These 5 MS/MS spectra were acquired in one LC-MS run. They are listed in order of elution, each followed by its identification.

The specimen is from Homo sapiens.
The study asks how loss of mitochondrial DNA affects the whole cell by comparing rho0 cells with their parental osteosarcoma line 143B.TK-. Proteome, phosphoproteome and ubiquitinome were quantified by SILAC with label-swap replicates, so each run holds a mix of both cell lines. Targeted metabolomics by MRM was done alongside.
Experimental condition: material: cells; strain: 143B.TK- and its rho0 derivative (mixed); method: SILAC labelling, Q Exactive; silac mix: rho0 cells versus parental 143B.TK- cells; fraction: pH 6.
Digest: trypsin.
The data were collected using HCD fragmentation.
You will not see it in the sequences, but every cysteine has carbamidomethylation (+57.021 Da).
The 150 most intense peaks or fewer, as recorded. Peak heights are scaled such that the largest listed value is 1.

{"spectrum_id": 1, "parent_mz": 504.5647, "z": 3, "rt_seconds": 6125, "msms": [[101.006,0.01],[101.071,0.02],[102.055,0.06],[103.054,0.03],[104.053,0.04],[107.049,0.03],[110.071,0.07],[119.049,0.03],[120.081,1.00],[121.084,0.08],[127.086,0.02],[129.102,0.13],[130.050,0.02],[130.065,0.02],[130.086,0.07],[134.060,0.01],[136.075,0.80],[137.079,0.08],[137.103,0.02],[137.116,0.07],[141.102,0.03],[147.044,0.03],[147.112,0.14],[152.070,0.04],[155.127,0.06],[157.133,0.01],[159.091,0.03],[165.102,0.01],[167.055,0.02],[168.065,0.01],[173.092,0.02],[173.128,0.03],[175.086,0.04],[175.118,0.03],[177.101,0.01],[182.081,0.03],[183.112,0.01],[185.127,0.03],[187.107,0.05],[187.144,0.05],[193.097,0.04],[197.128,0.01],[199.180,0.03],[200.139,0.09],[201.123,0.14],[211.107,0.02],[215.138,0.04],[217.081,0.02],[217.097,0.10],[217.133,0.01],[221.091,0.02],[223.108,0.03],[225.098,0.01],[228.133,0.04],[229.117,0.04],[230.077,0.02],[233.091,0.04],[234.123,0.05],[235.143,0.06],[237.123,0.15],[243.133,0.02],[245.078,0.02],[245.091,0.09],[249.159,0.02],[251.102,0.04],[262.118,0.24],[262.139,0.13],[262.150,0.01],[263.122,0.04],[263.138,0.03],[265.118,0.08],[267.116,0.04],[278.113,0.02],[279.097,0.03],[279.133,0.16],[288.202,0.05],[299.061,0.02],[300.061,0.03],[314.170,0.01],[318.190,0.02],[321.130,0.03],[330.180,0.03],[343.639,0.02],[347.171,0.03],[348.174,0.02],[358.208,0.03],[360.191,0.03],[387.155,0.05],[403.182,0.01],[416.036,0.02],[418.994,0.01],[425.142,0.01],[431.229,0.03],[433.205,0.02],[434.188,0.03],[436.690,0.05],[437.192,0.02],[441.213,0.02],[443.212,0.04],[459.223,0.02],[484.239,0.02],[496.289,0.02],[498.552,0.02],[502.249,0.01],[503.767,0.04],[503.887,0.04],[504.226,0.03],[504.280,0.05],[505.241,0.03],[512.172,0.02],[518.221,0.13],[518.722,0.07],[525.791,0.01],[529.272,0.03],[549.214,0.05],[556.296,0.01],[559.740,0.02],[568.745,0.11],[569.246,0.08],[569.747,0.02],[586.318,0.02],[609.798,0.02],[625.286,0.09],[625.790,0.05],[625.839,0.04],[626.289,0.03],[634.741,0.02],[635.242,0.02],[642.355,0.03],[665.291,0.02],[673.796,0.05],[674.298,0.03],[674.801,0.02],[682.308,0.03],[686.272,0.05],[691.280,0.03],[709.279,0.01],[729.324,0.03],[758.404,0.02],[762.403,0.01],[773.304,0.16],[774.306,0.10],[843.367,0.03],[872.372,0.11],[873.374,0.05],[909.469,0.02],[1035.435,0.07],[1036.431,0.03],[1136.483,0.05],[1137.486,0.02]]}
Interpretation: FNLTYVSHDGDDK at M+1
P(correct): 90%
Close rivals: none
Modifications: none
Species: Homo sapiens
Observed mass: 1510.672 Da (M+1 peak)
Fragment matches:
H immonium 110.071
F immonium 120.081
F immonium 13C 121.084
y1-H2O 129.102
y1-NH3 130.086
Y immonium 136.075
Y immonium 13C 137.079
y1 147.112
internal VS 187.107
internal LT-CO 187.144
internal LT-H2O 197.128
internal NL-CO 200.139
internal LT 215.138
internal SH 225.098
internal NL 228.133
a2 234.123
internal YV-CO 235.143
internal TY-CO 237.123
b2-NH3 245.091
b2 262.118
y2 262.139
b2 13C 263.122
internal YV 263.138
internal TY 265.118
y6++ 343.639
y7++ 387.155
internal HDGD 425.142
y4 434.188
y8++ 436.690
y8++ 13C 437.192
b4-NH3 459.223
precursor-NH3+++ 498.552
precursor+++ 504.226
y9++ 518.221
y9++ 13C 518.722
y5 549.214
y10-H2O++ 559.740
y10++ 568.745
y10++ 13C 569.246
y10++ 13C2 569.747
y12++ 682.308
y6 686.272
y7 773.304
y7 13C 774.306
y8 872.372
y8 13C 873.374
y9 1035.435
y9 13C 1036.431
y10 1136.483
y10 13C 1137.486

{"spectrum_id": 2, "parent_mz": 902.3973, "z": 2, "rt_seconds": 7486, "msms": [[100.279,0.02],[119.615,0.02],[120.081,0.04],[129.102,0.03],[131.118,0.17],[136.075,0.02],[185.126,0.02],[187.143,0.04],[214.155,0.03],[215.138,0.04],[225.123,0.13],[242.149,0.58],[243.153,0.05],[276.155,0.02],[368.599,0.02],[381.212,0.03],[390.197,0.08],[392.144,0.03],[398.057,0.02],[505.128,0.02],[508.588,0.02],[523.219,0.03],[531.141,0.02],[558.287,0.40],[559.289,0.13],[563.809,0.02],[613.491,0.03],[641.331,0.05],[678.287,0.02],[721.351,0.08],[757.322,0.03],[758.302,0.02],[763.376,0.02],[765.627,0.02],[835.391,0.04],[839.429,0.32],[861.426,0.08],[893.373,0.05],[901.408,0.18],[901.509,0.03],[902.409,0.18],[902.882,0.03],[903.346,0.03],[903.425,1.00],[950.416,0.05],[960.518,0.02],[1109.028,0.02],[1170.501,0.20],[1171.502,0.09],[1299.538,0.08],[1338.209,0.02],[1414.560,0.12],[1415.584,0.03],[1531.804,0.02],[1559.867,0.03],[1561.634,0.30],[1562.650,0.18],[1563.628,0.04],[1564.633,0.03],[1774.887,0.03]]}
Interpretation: IQFDEGYDNYPGQEK at M+1
P(correct): 90%
Close rivals: none
Modifications: none
Species: Homo sapiens
Observed mass: 1802.780 Da (M+1 peak)
Fragment matches:
F immonium 120.081
y1-H2O 129.102
Y immonium 136.075
a2 214.155
b2-NH3 225.123
b2 242.149
b2 13C 243.153
y2 276.155
internal FDE 392.144
y5 558.287
y5 13C 559.289
y6 721.351
y7 835.391
precursor-NH3++ 893.373
y8 950.416
y10 1170.501
y10 13C 1171.502
y11 1299.538
y12 1414.560
y13 1561.634
y13 13C 1562.650

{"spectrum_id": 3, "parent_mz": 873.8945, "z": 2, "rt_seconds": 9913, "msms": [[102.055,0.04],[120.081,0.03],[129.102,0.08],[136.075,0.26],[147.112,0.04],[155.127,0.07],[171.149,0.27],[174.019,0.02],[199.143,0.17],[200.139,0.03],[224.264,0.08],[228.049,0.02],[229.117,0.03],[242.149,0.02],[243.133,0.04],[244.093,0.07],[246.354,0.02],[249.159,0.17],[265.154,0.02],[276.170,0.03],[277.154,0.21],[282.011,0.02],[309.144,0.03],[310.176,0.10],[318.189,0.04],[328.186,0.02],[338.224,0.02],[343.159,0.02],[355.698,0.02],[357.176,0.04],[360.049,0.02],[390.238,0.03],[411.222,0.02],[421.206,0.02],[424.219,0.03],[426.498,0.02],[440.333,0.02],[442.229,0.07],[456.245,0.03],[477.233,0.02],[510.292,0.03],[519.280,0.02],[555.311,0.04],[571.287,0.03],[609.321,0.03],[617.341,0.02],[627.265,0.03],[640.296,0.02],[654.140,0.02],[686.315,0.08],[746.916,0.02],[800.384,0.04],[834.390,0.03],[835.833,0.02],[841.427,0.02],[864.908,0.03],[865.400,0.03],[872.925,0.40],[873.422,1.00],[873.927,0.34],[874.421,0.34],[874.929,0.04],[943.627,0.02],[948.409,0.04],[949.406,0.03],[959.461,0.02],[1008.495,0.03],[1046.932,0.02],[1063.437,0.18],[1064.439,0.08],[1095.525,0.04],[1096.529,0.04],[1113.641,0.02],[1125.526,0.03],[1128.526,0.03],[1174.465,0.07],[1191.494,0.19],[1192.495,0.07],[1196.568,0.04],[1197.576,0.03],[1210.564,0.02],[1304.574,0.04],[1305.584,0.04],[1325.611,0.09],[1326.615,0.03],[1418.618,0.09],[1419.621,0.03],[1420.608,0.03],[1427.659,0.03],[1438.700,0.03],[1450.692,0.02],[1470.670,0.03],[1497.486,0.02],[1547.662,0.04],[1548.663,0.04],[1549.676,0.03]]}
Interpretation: VVENLQDDFDFNYK at M+1
P(correct): 90%
Close rivals: none
Modifications: none
Species: Homo sapiens
Observed mass: 1745.774 Da (M+1 peak)
Fragment matches:
E immonium 102.055
F immonium 120.081
y1-H2O 129.102
Y immonium 136.075
y1 147.112
a2 171.149
b2 199.143
internal VE 229.117
internal LQ 242.149
internal EN 244.093
y2 310.176
b3 328.186
internal VEN 343.159
internal ENL 357.176
y3 424.219
b4 442.229
internal VENL 456.245
b5 555.311
y4 571.287
y5 686.315
y7 948.409
y7 13C 949.406
y8 1063.437
y8 13C 1064.439
y9-NH3 1174.465
y9 1191.494
y9 13C 1192.495
y10 1304.574
y10 13C 1305.584
y11 1418.618
y11 13C 1419.621
y12 1547.662
y12 13C 1548.663
y12 13C2 1549.676

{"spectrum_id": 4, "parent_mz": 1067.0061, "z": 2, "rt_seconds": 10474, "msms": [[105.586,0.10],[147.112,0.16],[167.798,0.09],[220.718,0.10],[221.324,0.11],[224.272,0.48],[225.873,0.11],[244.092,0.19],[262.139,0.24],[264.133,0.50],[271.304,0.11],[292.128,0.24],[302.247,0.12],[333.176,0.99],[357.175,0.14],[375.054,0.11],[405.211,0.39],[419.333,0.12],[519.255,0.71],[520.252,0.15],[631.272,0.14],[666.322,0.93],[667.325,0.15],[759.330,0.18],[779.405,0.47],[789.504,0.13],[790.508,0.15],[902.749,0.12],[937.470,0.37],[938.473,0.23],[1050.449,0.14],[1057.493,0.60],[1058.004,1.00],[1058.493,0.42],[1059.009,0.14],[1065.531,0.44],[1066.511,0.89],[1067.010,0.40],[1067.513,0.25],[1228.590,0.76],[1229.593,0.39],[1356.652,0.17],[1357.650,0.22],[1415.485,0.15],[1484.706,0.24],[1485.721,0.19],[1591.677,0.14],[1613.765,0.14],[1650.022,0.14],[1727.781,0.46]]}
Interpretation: QYLDQQQYQSALFWADK at M+1
P(correct): 90%
Close rivals: none
Modifications: none
Species: Homo sapiens
Observed mass: 2131.998 Da (M+1 peak)
Fragment matches:
y1 147.112
internal DQ 244.092
y2 262.139
a2 264.133
b2 292.128
y3 333.176
internal LDQ 357.175
b3 405.211
y4 519.255
b5-NH3 631.272
y5 666.322
y5 13C 667.325
b6-NH3 759.330
y6 779.405
y8 937.470
y8 13C 938.473
b8-NH3 1050.449
precursor-H2O++ 1057.493
precursor-H2O++ 13C 1058.004
y10 1228.590
y10 13C 1229.593
y11 1356.652
y11 13C 1357.650
y12 1484.706
y12 13C 1485.721
b13 1613.765
y14 1727.781

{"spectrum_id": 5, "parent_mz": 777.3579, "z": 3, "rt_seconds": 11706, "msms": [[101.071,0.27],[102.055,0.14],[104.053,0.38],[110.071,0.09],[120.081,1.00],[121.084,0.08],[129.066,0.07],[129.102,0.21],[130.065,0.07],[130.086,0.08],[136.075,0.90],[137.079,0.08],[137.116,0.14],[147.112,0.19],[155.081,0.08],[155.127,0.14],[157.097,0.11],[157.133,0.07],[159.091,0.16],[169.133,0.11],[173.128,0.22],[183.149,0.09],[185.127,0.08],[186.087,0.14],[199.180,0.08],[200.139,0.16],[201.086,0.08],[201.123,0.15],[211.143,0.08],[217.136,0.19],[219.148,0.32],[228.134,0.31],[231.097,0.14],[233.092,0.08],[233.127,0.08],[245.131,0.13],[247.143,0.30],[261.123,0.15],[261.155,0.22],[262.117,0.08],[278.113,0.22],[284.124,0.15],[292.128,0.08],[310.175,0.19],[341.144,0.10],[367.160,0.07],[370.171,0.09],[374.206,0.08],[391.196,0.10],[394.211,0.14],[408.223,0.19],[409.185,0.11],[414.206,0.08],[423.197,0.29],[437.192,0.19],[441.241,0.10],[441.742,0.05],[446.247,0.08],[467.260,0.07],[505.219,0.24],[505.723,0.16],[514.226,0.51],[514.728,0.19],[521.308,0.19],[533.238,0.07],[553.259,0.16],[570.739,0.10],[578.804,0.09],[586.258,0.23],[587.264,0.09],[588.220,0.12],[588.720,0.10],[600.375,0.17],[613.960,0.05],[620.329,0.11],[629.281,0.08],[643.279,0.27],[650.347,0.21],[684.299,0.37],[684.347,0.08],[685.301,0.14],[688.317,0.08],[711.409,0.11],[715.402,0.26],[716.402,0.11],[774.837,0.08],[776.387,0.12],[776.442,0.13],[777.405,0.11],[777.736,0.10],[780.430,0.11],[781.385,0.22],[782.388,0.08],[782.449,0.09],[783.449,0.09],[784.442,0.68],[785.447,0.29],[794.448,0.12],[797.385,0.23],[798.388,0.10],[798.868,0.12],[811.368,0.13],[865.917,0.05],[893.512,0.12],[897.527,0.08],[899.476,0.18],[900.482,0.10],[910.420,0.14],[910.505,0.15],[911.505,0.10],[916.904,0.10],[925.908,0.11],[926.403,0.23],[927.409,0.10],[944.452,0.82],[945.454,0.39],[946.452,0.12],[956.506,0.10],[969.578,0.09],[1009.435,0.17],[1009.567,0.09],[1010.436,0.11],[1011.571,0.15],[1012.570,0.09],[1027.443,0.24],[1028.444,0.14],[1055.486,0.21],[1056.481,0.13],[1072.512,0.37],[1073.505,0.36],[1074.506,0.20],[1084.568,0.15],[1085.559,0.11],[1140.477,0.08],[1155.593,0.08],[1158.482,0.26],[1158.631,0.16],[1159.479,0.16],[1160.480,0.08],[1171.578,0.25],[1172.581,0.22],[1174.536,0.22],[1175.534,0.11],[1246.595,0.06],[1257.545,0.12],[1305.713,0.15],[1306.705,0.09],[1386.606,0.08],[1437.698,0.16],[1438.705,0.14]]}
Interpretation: HDAVYGPADTMVQYMELFNK at M+1
P(correct): 90%
Close rivals: none
Modifications: none
Species: Homo sapiens
Observed mass: 2329.052 Da (M+1 peak)
Fragment matches:
Q immonium 101.071
E immonium 102.055
M immonium 104.053
H immonium 110.071
F immonium 120.081
F immonium 13C 121.084
y1-H2O 129.102
y1-NH3 130.086
Y immonium 136.075
Y immonium 13C 137.079
y1 147.112
internal GP 155.081
internal VQ-CO 200.139
internal VQ 228.134
y2 261.155
internal FN 262.117
internal PAD 284.124
internal QY 292.128
internal GPAD 341.144
y6++ 391.196
y3 408.223
b4 423.197
b10-H2O++ 505.219
b10-H2O++ 13C 505.723
b10++ 514.226
b10++ 13C 514.728
y4 521.308
b11-H2O++ 570.739
b5 586.258
b5 13C 587.264
b12++ 629.281
b6 643.279
y5 650.347
b13-H2O++ 684.299
b14++ 774.837
y6 781.385
y6 13C 782.388
b8 811.368
b9 926.403
b9 13C 927.409
y7 944.452
y7 13C 945.454
y7 13C2 946.452
b10-H2O 1009.435
b10-H2O 13C 1010.436
b10 1027.443
b10 13C 1028.444
y8-NH3 1055.486
y8-NH3 13C 1056.481
y8 1072.512
b11-H2O 1140.477
b11 1158.482
b11 13C 1159.479
b11 13C2 1160.480
y9 1171.578
y9 13C 1172.581
b12 1257.545